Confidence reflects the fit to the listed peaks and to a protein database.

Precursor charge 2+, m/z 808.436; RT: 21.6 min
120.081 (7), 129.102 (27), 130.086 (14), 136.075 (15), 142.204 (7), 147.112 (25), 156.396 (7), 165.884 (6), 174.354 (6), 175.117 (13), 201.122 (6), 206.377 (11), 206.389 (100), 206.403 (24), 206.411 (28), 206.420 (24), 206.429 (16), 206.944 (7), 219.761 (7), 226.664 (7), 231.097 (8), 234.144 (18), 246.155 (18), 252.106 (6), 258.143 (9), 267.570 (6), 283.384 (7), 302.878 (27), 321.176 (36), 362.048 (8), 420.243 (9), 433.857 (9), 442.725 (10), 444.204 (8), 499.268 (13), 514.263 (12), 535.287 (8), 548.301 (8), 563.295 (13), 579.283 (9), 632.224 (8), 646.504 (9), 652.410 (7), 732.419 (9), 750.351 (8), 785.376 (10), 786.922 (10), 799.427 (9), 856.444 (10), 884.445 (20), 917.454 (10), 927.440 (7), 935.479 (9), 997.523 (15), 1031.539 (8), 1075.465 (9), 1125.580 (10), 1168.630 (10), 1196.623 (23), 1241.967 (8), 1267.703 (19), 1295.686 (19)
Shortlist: {"LREDAEAVLAGAVSSK": "99%"}
Mods: none | Chemical formula: C68H118N20O25 | Explained intensity: 41% | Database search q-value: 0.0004 | From protein: Mitochondrial coenzyme A transporter SLC25A42 (Slc25a42, Q8R0Y8) | Location: 12-27
Fragment ions:
ion	m/z
y1	147.11
y2	234.14
y3	321.18
y4	420.24
y6	548.30
y8	732.42
b4	514.26
b7	785.38
b8	884.45
b8(2+)	442.73
b9	997.52
b9(2+)	499.27
b11	1125.58
b11(2+)	563.30
b12	1196.62
b13	1295.69
y1-H2O	129.10
y1-NH3	130.09
a8	856.44
a12	1168.63
a13	1267.70
precursor-H2O(2+)	799.43
int(AVS)	258.14

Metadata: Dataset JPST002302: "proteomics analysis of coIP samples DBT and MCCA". The sample was prepared from Mus musculus. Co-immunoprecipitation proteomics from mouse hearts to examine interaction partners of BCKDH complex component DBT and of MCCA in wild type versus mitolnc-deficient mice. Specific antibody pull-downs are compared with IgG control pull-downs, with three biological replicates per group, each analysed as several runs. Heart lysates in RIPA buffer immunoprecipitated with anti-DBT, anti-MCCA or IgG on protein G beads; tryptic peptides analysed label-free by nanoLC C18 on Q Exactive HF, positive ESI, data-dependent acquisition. Conditions of this sample: treatment: anti-MCCA antibody pull-down. Digestion of the proteins employed trypsin. MS/MS fragmentation: HCD.